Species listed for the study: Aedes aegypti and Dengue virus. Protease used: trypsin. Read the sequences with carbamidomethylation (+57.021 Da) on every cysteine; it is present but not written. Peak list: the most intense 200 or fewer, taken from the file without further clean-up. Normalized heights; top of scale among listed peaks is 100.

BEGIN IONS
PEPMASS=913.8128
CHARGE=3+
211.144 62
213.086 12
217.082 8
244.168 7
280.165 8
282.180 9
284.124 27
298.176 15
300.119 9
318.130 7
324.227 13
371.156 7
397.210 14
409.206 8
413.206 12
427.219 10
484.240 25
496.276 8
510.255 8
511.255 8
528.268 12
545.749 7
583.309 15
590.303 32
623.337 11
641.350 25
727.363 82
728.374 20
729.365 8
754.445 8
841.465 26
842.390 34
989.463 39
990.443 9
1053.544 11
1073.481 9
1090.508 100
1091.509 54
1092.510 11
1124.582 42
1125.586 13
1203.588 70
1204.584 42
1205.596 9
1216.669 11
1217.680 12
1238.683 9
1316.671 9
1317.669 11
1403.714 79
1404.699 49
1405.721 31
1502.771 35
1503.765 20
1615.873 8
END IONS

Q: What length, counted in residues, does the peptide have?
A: 25 residues in total.

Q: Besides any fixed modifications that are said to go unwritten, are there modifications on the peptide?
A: None to report.

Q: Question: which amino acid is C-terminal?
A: Residue: arginine (R).

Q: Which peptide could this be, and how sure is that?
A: IPLSETISPDALVSLITFDHGATWR
Probability correct: 0.98

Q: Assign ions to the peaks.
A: y5 (590.303), y6 +H (727.363), y7 +D (842.390), y8 +F (989.463), y9 +T (1090.508), y10 +I (1203.588), y11 +L (1316.671), y12 +S (1403.714), y13 +V (1502.771), b2 +IP (211.144), b3 +L (324.227), b6 +SET (641.350), b8 +IS (841.465), b10 +PD (1053.544), b11 +A (1124.582), y9-NH3 (1073.481), b6-H2O (623.337), int(PD) (213.086), int(SE) (217.082), int(PLS-H2O) (280.165), int(PDA) (284.124), int(PLS) (298.176), int(SPD) (300.119), int(SET) (318.130), int(SPDA) (371.156), int(PDAL) (397.210), int(PLSE) (427.219), int(PDALV) (496.276), int(PLSET) (528.268), int(PDALVS) (583.309), y9 iso1 (1091.509), y9 iso2 (1092.510), b11 iso1 (1125.586), y10 iso1 (1204.584), y10 iso2 (1205.596), y11 iso1 (1317.669), y13 iso1 (1503.765)

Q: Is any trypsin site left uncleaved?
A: None.